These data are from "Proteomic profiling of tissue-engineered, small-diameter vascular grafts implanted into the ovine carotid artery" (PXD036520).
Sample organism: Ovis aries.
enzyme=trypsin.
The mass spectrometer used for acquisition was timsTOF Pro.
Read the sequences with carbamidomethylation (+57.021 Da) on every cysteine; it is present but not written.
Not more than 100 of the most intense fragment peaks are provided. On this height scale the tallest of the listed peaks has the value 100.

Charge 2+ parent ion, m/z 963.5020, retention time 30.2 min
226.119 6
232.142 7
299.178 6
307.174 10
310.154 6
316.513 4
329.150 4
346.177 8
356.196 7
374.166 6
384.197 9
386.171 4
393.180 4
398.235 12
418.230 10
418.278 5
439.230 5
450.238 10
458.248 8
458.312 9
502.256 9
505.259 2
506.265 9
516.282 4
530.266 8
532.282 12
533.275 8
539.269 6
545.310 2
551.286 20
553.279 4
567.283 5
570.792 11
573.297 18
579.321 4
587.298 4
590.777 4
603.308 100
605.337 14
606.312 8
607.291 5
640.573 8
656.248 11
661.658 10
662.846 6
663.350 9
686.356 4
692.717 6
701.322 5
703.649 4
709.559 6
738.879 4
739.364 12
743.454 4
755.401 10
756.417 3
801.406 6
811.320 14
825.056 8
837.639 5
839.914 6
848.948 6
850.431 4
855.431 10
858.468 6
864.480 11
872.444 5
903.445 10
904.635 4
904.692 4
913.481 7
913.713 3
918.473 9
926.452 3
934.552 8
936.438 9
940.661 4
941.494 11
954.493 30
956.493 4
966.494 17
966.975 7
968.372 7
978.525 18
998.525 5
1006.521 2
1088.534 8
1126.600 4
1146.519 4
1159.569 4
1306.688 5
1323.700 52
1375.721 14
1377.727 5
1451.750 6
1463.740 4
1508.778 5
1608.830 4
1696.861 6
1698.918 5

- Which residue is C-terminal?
  Lysine, K.

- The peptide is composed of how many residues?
  It has 19 residues.

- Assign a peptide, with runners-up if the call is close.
  TKSTGGAPTFNITVTMTAK, probability 0.99

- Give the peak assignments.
  226.119 (internal-GAP); 346.177 (internal-PTF); 418.230 (b4+); 450.238 (y4+); 532.282 (b6+); 533.275 (y5-H2O+); 551.286 (y5+); 603.308 (b7+); 738.879 (b15++); 801.406 (b9+); 839.914 (y17-H2O++); 848.948 (y17++); 864.480 (y8+); 954.493 (precursor-H2O++); 978.525 (y9+); 1306.688 (y12-NH3+); 1323.700 (y12+); 1375.721 (b14+); 1377.727 (y13-NH3+); 1451.750 (y14+); 1508.778 (y15+); 1696.861 (y17+)

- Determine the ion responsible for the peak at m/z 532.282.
  Ion b6+ is the peak at m/z 532.282: the first 6 residues (TKSTGG), charge 1+.

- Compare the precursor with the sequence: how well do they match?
  The computed m/z is 963.5037; the error is therefore -1.7 ppm.

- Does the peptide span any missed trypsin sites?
  Number missed: 1, directly after K2.